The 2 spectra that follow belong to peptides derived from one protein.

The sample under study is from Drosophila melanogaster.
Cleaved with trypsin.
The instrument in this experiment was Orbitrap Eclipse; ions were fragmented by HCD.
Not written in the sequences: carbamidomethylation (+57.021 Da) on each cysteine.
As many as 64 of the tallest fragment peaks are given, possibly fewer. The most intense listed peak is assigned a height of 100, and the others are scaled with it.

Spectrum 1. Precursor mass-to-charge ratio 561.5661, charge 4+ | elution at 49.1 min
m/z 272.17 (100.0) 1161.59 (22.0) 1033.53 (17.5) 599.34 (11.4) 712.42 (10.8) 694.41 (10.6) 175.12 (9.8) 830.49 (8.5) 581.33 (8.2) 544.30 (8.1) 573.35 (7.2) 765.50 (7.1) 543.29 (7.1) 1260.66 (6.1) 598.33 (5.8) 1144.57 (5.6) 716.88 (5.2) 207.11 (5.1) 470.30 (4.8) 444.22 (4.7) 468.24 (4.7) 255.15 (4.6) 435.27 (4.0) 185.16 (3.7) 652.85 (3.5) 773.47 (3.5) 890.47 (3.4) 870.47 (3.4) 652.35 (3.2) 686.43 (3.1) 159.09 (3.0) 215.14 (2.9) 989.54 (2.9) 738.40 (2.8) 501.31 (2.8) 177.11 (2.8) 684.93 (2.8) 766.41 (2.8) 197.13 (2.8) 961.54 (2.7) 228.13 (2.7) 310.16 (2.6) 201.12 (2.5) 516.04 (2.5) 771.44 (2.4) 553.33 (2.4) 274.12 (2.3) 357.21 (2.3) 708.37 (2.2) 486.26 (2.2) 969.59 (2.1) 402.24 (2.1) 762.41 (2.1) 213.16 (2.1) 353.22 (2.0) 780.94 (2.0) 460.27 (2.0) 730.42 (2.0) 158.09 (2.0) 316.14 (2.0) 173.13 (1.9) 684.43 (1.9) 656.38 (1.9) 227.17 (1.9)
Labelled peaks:
175.12: y1 +R
272.17: y2 +P
444.22: y4 +GD
543.29: y5 +V
656.38: y6 +L
652.85: y11^2
716.88: y12^2 +Q
766.41: y13^2 +V
486.26: b4
599.34: b5 +I
712.42: b6 +L
158.09: y1-NH3
255.15: y2-NH3
708.37: y12-NH3^2
353.22: b3-H2O
177.11: b3-H2O^2
468.24: b4-H2O
581.33: b5-H2O
694.41: b6-H2O
215.14: a2
684.43: a6
185.16: int LV-CO
213.16: int LV
227.17: int IL
228.13: int VQ
357.21: int IKD
470.30: int IKDI
Candidate sequences:
- EIKDILVQYDRTLLVGDPR (confidence 0.99)

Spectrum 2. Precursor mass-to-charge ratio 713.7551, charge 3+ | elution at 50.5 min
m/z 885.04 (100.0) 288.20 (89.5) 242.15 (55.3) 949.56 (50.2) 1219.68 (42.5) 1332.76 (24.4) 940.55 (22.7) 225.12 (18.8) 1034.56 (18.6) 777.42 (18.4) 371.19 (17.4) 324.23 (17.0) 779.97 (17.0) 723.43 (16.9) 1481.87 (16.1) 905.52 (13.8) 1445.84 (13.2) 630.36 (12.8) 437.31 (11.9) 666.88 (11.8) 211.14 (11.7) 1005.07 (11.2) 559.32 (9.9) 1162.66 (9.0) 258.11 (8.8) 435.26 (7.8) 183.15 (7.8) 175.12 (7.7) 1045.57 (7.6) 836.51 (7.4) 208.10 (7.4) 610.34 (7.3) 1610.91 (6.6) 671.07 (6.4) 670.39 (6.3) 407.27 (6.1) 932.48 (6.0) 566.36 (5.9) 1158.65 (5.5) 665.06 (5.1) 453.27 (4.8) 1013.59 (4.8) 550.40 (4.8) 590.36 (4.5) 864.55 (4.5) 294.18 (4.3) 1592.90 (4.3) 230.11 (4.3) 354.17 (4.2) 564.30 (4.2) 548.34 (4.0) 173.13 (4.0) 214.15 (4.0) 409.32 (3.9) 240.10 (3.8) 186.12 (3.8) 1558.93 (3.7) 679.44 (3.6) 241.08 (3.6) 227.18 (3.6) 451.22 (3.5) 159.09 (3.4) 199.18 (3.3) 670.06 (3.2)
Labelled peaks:
175.12: y1 +R
288.20: y2 +I
559.32: y5 +GVD
630.36: y6 +A
777.42: y7 +F
905.52: y8 +K
1034.56: y9 +E
1162.66: y10 +K
1219.68: y11 +G
610.34: y11^2
1332.76: y12 +L
666.88: y12^2
1445.84: y13 +L
723.43: y13^2
1558.93: y14 +L
779.97: y14^2
836.51: y15^2 +L
885.04: y16^2 +P
590.36: y16^3
949.56: y17^2 +E
1013.59: y18^2 +Q
242.15: b2 +LQ
371.19: b3 +E
940.55: y17-H2O^2
1005.07: y18-NH3^2
225.12: b2-NH3
354.17: b3-NH3
451.22: b4-NH3
564.30: b5-NH3
214.15: a2
183.15: int PL-CO
186.12: int GK
199.18: int LL-CO
211.14: int PL
227.18: int LL
230.11: int QE-CO
240.10: int QE-H2O
258.11: int QE
324.23: int PLL
437.31: int PLLL
453.27: int EPLL
550.40: int PLLLL
Candidate sequences:
- LQEPLLLLGKEKFAGVDIR (confidence 0.99)

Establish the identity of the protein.
Small ribosomal subunit protein uS9 (RpS16, Q9W237).

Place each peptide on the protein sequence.
LQEPLLLLGKEKFAGVDIR (53-71), EIKDILVQYDRTLLVGDPR (109-127).

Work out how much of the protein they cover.
Sequence coverage: 38/148 residues, 26%.